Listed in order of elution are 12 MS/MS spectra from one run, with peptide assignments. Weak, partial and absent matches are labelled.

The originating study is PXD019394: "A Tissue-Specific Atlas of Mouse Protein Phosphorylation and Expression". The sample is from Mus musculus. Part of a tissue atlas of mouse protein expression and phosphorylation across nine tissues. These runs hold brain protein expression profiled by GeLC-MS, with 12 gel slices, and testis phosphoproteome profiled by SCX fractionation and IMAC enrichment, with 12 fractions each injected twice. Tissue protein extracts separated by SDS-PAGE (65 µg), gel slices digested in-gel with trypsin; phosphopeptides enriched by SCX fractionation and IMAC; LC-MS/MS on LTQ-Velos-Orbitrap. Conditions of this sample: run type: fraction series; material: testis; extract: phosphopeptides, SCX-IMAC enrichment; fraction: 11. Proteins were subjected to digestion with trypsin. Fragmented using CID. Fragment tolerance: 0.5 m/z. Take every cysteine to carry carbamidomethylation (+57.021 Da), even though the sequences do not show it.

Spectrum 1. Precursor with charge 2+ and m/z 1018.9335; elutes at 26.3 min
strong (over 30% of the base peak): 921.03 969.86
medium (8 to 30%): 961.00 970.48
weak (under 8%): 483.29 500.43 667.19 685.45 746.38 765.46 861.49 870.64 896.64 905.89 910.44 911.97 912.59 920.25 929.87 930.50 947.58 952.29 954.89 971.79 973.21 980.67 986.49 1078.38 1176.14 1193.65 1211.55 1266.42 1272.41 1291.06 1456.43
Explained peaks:
* 746.38 = y8+
* 861.49 = y9+
* 1272.41 = y12+
* 1456.43 = y14-H3PO4+
* 870.64 = y17-H3PO4++
* 905.89 = y18-H3PO4++
* 667.19 = b7-H3PO4+
* 1078.38 = b10-H3PO4+
* 969.86 = p-H3PO4++
Proposed peptide: KAAVLS(+79.97)DS(+79.97)EDDAGNASAKK, 90%
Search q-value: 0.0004
Protein match: Protein IWS1 homolog (Iws1, Q8C1D8)
Protein's organism: Mus musculus

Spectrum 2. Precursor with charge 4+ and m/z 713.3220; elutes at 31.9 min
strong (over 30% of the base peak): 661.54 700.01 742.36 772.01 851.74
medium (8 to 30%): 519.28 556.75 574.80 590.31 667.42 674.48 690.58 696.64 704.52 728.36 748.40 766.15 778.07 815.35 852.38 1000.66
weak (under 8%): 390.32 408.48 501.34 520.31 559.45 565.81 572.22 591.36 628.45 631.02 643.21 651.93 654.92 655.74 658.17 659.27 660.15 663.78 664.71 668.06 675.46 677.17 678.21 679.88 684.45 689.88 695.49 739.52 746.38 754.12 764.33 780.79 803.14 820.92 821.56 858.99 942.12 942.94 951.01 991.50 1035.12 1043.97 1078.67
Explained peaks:
* 390.32 = y3+
* 519.28 = y4+
* 590.31 = y5+
* 764.33 = y7+
* 574.80 = y11++
* 1000.66 = b17++
* 778.07 = b21+++
* 803.14 = b14-H3PO4++
* 667.42 = b6-H2O+ or b17+++
* 696.64 = b18+++ or b11++
* 851.74 = b14++ or b15-H3PO4++
* 591.36 = y5+ isotope
Proposed peptide: LREQGTES(+79.97)RS(+79.97)STPLPTVSSSAENTR, 20%; LREQGTES(+79.97)RSST(+79.97)PLPTVSSSAENTR, 20%; LREQGTES(+79.97)RSS(+79.97)TPLPTVSSSAENTR, 20%; LREQGTESRS(+79.97)ST(+79.97)PLPTVSSSAENTR, 10%; none of these, 30%
These differ only in where the modification sits.

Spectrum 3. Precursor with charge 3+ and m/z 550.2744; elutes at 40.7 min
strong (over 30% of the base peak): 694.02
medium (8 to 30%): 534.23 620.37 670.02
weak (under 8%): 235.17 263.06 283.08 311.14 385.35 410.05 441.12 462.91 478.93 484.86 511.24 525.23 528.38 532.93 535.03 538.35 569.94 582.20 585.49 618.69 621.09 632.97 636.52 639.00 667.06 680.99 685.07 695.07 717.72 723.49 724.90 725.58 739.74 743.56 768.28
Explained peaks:
* 725.58 = y7+
* 585.49 = b5+
* 462.91 = b8++
* 534.23 = y11-H3PO4++
Proposed peptide: QQKVTTAS(+79.97)GHKSSLP, 15%; QQKVTT(+79.97)ASGHKSSLP, 15%; QQKVTTASGHKS(+79.97)SLP, 5%; none of these, 65%
These differ only in where the modification sits.

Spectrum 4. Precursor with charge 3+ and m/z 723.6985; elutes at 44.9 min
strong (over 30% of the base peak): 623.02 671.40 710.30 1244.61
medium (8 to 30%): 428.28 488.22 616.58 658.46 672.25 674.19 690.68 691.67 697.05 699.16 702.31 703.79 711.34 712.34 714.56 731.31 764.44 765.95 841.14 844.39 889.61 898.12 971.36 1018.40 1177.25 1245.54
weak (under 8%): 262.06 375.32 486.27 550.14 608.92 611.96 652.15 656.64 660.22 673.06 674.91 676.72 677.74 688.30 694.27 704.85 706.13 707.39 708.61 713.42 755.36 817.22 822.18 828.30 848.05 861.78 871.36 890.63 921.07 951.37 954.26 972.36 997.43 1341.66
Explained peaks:
* 262.06 = y2+
* 375.32 = y3+
* 488.22 = y4+
* 1018.40 = y8+
* 1244.61 = y10+
* 623.02 = y10++
* 1341.66 = y11+
* 671.40 = y11++
* 755.36 = y13++
* 660.22 = b6+
* 731.31 = b7+
* 828.30 = b8+
* 841.14 = b15++
* 898.12 = b16++
* 871.36 = y7-H2O+
* 889.61 = y7+ or b16-NH3++
* 1245.54 = y10+ isotope
Proposed peptide: SSEKDLAPPPEECLQLISR, 98%
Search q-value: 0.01
Protein match: Nuclear pore complex protein Nup88 (Nup88, Q8CEC0)
Protein's organism: Mus musculus

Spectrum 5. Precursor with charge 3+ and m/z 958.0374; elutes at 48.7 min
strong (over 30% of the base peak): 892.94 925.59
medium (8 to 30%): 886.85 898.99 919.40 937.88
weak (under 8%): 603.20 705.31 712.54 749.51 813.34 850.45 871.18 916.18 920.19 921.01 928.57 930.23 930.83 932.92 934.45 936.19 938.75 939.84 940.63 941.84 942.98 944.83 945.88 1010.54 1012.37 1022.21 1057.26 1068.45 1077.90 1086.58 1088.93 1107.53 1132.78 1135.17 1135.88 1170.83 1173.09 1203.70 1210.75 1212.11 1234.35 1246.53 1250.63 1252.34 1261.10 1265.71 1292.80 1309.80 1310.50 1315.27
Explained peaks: none made
Proposed peptide: unassigned

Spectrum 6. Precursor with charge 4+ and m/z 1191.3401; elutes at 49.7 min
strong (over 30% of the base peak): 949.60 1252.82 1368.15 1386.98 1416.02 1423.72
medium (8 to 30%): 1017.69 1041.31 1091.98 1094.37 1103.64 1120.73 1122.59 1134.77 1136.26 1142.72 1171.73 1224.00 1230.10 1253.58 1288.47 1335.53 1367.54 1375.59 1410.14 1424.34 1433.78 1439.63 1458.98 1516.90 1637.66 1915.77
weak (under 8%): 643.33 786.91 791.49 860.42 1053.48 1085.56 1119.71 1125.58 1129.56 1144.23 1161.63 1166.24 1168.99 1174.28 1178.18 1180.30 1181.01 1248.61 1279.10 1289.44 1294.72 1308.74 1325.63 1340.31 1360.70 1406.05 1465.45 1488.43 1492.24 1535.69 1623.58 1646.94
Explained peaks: none made
Proposed peptide: unidentified

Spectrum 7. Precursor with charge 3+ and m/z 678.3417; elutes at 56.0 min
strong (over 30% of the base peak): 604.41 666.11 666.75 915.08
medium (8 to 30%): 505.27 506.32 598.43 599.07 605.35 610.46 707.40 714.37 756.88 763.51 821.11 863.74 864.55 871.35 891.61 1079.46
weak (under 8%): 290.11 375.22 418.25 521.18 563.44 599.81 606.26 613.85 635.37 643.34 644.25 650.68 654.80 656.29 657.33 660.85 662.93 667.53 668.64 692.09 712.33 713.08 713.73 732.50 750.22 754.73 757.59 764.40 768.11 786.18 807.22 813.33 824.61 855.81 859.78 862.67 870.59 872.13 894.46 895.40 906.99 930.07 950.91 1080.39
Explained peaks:
* 712.33 = y7+
* 707.40 = y13++
* 756.88 = y14++
* 505.27 = y14+++
* 821.11 = y15++
* 864.55 = y16++
* 915.08 = y17++
* 610.46 = y17+++
* 521.18 = b5+
* 604.41 = y17-H2O+++
* 891.61 = b17-H2O++
Proposed peptide: GFTSQVEQLISMGANVHSK, 90%
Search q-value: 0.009
Protein match: 3'-5' RNA helicase YTHDC2 (Ythdc2, B2RR83)
Protein's organism: Mus musculus

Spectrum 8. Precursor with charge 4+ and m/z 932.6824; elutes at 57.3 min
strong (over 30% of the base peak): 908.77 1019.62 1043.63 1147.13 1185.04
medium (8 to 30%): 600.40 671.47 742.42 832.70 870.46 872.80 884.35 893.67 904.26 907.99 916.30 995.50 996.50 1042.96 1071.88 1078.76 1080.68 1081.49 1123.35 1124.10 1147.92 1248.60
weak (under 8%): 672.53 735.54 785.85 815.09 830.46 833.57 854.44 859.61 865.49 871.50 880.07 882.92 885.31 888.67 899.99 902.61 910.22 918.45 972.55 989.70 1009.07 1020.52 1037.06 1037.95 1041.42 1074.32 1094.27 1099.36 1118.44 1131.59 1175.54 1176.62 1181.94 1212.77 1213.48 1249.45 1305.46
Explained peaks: none made
Proposed peptide: unknown

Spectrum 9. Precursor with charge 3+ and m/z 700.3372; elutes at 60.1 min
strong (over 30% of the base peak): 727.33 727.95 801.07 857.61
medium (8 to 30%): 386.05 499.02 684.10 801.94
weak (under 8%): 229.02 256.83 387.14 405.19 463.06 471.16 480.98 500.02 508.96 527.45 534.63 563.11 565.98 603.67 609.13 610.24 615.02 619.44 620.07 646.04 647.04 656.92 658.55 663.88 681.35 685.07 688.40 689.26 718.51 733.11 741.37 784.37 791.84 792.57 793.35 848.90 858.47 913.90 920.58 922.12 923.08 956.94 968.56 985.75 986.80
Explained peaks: none made
Proposed peptide: none found

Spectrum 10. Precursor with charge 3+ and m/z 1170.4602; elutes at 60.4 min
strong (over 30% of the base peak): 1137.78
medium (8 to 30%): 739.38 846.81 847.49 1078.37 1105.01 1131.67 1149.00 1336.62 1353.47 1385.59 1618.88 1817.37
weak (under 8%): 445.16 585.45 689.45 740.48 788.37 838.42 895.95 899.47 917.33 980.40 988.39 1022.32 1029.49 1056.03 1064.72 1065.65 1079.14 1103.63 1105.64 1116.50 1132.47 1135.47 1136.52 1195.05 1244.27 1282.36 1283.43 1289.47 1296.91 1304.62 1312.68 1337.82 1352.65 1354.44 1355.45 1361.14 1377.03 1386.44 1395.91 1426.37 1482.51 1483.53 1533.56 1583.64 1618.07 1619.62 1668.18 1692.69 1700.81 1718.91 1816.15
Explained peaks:
* 445.16 = y4+
* 689.45 = y6+
* 788.37 = y7+
* 988.39 = y9+
* 1296.91 = b22++
* 1668.18 = b29++
* 1103.63 = y20-H3PO4++
* 739.38 = b6-NH3+
* 1312.68 = b23-H3PO4++
* 1353.47 = b23-NH3++
* 1583.64 = b28-H3PO4++
* 1078.37 = b18-NH3++ or b18-H2O++
* 1618.88 = b29-H3PO4++ or y28-NH3++
* 1137.78 = p-H3PO4+++
* 740.48 = b6-NH3+ isotope
Proposed peptide: QQFHSKPADS(+79.97)DS(+79.97)DDDPLEAFMAEVEDQAAR, 50%; QQFHS(+79.97)KPADSDS(+79.97)DDDPLEAFMAEVEDQAAR, 25%; QQFHS(+79.97)KPADS(+79.97)DSDDDPLEAFMAEVEDQAAR, 15%
These differ only in where the modification sits.
Protein match: ATP-dependent RNA helicase DDX42 (Ddx42, Q810A7)
Protein's organism: Mus musculus

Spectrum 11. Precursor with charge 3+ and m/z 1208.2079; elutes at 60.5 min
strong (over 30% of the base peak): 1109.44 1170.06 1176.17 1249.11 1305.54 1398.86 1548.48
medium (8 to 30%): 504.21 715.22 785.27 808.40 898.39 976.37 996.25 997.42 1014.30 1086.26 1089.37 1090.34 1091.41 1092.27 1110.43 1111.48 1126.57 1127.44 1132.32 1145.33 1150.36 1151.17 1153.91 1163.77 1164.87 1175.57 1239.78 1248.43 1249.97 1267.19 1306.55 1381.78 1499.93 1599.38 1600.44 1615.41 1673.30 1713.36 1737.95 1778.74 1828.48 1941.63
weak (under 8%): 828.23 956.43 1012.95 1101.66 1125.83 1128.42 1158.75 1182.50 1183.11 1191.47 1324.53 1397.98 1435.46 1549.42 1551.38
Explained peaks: none made
Proposed peptide: no confident match

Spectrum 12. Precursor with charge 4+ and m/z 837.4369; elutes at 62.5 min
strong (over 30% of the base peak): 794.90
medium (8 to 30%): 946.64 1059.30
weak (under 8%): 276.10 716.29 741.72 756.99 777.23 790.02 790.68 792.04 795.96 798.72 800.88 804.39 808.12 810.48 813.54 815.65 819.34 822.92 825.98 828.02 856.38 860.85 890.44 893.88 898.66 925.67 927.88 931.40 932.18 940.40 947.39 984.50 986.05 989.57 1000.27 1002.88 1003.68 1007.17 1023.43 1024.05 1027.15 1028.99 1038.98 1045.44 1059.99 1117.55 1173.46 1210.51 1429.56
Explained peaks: none made
Proposed peptide: unassigned